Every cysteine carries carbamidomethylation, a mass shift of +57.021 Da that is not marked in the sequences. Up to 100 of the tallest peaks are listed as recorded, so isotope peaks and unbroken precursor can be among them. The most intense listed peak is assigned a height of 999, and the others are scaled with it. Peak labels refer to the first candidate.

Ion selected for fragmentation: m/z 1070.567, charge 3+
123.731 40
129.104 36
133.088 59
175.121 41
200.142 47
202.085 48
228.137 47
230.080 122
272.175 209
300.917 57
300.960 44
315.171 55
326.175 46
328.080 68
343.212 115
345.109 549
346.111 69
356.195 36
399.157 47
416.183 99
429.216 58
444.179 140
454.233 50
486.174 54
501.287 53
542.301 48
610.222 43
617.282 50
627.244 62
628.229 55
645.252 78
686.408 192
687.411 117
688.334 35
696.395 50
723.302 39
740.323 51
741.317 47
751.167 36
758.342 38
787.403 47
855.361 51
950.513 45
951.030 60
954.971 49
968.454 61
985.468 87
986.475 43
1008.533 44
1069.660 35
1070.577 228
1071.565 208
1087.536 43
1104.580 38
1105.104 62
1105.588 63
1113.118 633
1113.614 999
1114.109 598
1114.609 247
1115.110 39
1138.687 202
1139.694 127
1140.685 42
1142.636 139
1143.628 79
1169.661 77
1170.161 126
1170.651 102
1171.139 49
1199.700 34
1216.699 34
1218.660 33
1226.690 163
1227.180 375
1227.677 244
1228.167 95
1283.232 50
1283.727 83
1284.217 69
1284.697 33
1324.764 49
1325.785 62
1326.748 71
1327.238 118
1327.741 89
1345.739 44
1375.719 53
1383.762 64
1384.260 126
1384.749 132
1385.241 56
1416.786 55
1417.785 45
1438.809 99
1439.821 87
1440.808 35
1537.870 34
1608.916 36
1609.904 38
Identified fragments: 175.121 y1 +R, 272.175 y2 +P, 343.212 y3 +A, 686.408 y6 +PFV, 1138.687 y10, 1324.764 y11 +W, 1438.809 y12 +N, 1537.870 y13 +V, 1608.916 y14 +A, 950.513 y16++ +QY, 1113.118 y19++ +PLD, 1169.661 y20++ +I, 1226.690 y21++ +N, 1283.232 y22++ +I, 1326.748 y23++ +S, 1383.762 y24++ +N, 230.080 b2 +DN, 345.109 b3 +D, 444.179 b4 +V, 645.252 b6 +NS, 758.342 b7 +I, 985.468 b9 +NI, 1104.580 y19-NH3++, 328.080 b3-NH3, 627.244 b6-H2O, 628.229 b6-NH3, 740.323 b7-H2O, 741.317 b7-NH3, 855.361 b8-NH3, 968.454 b9-NH3, 1375.719 b24-H2O++, 202.085 a2, 416.183 a4, 200.142 int(IN-CO), 228.137 int(IN), 315.171 int(NSI), 326.175 int(PLD), 429.216 int(NSIN), 454.233 int(PLDQ), 688.334 int(PLDQYA), 346.111 b3 iso1, 687.411 y6 iso1, 986.475 b9 iso1, 1113.614 y19++ iso1, 1114.109 y19++ iso2, 1114.609 y19++ iso3, 1139.694 y10 iso1, 1170.161 y20++ iso1, 1283.727 y22++ iso1, 1384.260 y24++ iso1, 1439.821 y12 iso1
Best hit: DNDVNSINIPLDQYAVNWPLNKPFVAPR
Conf.: very high, 99%
Other contenders: -
PTMs: none
Chemical formula: C146H221N39O43
Calculated monoisotopic mass: 3208.6305 Da
Backbone bonds with an ion: 18 of 27
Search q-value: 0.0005
Protein: phosphomevalonate kinase (PmvaK, A0A1D2KFS0)
Protein positions: 42-69
Organism: Brochothrix thermosphacta
Precursor neutral mass: 3208.679 Da
Residues whose order the peaks leave open: D1-N2, P10-D12, Q13-Y14, P19-K22, P23-V25

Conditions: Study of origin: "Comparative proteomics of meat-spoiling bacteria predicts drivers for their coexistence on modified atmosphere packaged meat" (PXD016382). Sample details: material: bacterial cells; medium: meat simulation medium; time: exponential growth phase. The proteins underwent trypsin digestion. MS/MS on Q Exactive HF-X, fragmentation by HCD.